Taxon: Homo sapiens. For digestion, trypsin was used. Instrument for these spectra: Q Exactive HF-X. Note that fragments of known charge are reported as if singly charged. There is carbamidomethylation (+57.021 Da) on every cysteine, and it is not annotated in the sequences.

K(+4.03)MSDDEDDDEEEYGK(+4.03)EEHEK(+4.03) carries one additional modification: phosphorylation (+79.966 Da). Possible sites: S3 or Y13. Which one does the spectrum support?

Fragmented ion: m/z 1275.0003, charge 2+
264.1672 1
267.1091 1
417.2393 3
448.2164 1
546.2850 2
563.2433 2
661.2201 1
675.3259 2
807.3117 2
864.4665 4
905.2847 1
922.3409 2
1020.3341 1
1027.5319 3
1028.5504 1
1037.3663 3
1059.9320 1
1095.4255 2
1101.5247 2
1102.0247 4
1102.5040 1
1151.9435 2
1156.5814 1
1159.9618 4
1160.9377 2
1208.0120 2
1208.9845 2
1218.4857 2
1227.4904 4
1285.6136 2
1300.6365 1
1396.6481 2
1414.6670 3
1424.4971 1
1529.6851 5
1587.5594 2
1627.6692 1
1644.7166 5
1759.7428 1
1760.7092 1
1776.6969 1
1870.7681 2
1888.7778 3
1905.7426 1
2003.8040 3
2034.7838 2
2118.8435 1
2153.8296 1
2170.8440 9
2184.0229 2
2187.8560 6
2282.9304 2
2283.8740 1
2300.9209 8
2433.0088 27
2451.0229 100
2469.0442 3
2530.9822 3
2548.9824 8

S3 carries the modification: K(+4.03)MS(+79.97)DDEDDDEEEYGK(+4.03)EEHEK(+4.03). Ion(s) y12 at 1529.6851, y13 at 1644.7166 and y16 at 2003.8040: match for S3, no match for Y13.

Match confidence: high
Peak assignments:
| m/z | ion |
|---|---|
| 264.1672 | b2 |
| 417.2393 | y3 |
| 448.2164 | b4-H3PO4 |
| 546.2850 | y4 |
| 563.2433 | b5-H3PO4 |
| 661.2201 | b5 |
| 675.3259 | y5 |
| 807.3117 | b7-H3PO4 |
| 864.4665 | y7 |
| 905.2847 | b7 |
| 922.3409 | b8-H3PO4 |
| 1020.3341 | b8 |
| 1027.5319 | y8 |
| 1037.3663 | b9-H3PO4 |
| 1059.9320 | y17(2+) |
| 1156.5814 | y9 |
| 1159.9618 | y19-H3PO4(2+) |
| 1285.6136 | y10 |
| 1396.6481 | y11-H2O |
| 1414.6670 | y11 |
| 1424.4971 | b12-H3PO4 |
| 1529.6851 | y12 |
| 1587.5594 | b13-H3PO4 |
| 1627.6692 | y13-NH3 |
| 1644.7166 | y13 |
| 1759.7428 | y14 |
| 1776.6969 | b15-H3PO4 |
| 1870.7681 | y15-H2O |
| 1888.7778 | y15 |
| 1905.7426 | b16-H3PO4 |
| 2003.8040 | y16 |
| 2034.7838 | b17-H3PO4 |
| 2118.8435 | y17 |
| 2187.8560 | y18-H3PO4 |
| 2300.9209 | b19-H3PO4 |
| 2548.9824 | precursor |